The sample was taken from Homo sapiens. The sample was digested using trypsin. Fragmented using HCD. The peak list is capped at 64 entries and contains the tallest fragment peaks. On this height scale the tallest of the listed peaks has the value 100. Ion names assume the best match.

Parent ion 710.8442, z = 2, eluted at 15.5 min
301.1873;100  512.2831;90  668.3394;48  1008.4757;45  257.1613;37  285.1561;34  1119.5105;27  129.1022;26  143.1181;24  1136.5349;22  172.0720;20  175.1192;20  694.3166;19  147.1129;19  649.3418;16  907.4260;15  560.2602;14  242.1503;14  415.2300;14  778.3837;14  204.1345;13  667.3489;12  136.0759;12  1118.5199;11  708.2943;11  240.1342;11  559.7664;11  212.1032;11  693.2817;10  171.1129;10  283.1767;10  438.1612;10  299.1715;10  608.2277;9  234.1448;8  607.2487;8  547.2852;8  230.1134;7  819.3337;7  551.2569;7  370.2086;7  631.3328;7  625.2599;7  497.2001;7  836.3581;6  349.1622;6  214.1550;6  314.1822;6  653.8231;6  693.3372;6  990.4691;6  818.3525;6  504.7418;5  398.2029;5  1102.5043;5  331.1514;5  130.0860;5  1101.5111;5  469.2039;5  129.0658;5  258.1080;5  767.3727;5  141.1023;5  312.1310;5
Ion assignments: 147.1129 [y(1) +K], 204.1345 [y(2) +G], 301.1873 [y(3) +P], 415.2300 [y(4) +N], 512.2831 [y(5) +P], 649.3418 [y(6) +H], 778.3837 [y(7) +E], 907.4260 [y(8) +E], 1008.4757 [y(9) +T], 504.7418 [y(9)++], 1136.5349 [y(10) +Q], 653.8231 [y(12)++ +GI], 172.0720 [b(2) +(+43.01)-AG], 285.1561 [b(3) +I], 129.1022 [y(1)-H2O], 130.0860 [y(1)-NH3], 283.1767 [y(3)-H2O], 398.2029 [y(4)-NH3], 990.4691 [y(9)-H2O], 1118.5199 [y(10)-H2O], 1119.5105 [y(10)-NH3], 559.7664 [y(10)-H2O++], 560.2602 [y(10)-NH3++], 257.1613 [a(3)], 143.1181 [int GI-CO], 171.1129 [int GI], 212.1032 [int PN], 214.1550 [int IQ-CO], 230.1134 [int QT], 242.1503 [int IQ], 299.1715 [int GIQ], 349.1622 [int HPN], 497.2001 [int TEEH]
Shortlist:
#1 (+43.01)-AGIQTEEHPNPGK 99%
Mods: carbamylation on the N-terminus | Elemental formula: C59H93N19O22 | Calculated mass: 1419.6743 Da | Mass error: -0.3 ppm | Intensity explained: 70% | Backbone bonds with an ion: 12 of 12 | Protein match: E3 ubiquitin-protein ligase DTX3L (DTX3L, Q8TDB6) | Organism: Homo sapiens | Stretches of unproven order: none